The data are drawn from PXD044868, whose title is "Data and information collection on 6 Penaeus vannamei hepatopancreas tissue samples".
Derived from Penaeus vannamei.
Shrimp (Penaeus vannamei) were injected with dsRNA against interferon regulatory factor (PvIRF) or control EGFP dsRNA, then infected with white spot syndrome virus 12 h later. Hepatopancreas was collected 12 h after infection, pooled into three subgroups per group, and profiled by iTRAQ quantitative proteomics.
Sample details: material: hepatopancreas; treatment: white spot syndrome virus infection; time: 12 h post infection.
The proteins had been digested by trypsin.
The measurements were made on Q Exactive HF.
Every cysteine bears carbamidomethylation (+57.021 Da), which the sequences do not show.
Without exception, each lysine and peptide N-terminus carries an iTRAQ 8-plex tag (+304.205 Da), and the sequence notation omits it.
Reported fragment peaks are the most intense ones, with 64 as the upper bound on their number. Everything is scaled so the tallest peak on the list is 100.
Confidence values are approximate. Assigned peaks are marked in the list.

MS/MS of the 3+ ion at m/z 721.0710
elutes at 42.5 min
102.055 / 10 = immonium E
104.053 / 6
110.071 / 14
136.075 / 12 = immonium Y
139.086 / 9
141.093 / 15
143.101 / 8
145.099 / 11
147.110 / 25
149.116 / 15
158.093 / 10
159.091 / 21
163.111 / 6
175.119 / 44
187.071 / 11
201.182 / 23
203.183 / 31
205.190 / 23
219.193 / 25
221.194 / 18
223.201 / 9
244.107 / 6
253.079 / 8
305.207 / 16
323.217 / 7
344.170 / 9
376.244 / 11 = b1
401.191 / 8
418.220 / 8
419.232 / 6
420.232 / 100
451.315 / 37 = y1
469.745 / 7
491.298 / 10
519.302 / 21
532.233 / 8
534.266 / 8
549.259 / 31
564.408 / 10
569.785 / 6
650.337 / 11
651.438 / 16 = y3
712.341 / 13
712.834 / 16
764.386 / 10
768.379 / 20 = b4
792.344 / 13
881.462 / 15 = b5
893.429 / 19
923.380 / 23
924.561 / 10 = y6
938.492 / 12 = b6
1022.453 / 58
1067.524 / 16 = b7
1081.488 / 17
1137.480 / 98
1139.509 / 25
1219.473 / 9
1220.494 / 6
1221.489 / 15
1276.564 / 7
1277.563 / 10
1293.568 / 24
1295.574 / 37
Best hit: AYNDLGEAVTTASIK (probable, 90%)
Modifications: only the fixed ones
Calculated mass: 2160.1888 Da
Error: +1.1 ppm
Intensity explained: 14%
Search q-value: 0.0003
Measured neutral mass: 2160.191 Da
Stretches of unproven order: Y2-D4, A8-V9, T10-A12, S13-I14